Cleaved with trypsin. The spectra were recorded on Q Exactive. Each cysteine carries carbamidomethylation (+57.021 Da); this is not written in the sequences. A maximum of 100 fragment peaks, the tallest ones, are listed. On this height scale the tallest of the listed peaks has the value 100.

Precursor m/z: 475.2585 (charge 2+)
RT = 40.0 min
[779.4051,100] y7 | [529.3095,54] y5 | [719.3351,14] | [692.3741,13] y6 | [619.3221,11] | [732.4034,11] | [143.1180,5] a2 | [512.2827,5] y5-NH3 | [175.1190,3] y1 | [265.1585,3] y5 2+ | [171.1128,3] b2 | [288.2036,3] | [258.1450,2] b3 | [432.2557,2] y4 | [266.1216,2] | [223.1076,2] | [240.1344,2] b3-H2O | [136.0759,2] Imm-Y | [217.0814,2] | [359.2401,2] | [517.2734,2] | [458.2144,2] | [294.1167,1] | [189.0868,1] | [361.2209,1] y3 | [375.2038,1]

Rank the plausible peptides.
{"AVSYPASVR": "confident"}

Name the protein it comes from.
Tenascin-X (TNXB, P22105), residues 915 to 923.

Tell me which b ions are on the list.
b2 and b3.

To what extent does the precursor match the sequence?
The expected m/z is 475.2587, making the error -0.5 ppm.